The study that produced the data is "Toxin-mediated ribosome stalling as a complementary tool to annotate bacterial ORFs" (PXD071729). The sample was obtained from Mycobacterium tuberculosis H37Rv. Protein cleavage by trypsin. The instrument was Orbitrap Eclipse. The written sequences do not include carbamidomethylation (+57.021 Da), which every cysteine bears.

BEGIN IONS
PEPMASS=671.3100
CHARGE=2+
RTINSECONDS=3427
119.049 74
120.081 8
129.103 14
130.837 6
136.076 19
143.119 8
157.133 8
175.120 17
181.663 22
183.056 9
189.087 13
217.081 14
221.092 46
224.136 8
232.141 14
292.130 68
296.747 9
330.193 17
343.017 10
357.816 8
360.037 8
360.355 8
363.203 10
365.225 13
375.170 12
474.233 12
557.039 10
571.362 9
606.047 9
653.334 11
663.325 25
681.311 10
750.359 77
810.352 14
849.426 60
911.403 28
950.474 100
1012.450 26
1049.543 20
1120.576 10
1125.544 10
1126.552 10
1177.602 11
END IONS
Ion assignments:
| m/z | ion |
|---|---|
| 911.403 | y7 |
| 1012.450 | y8 |
| 175.120 | y1 |
| 217.081 | b2 |
| 810.352 | y6 |
| 189.087 | a2 |
| 681.311 | y5 |
| 1126.552 | y9 iso1 |
| 1125.544 | y9 |
| 120.081 | Imm-F |
Candidate peptides:
1) SELTTECQAFR, 0.99
Chemical formula: C55H88N16O21S
Theoretical neutral mass: 1340.6031 Da
Precursor error: +1.8 ppm
Matched intensity: 17%
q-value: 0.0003
Observed mass: 1340.605 Da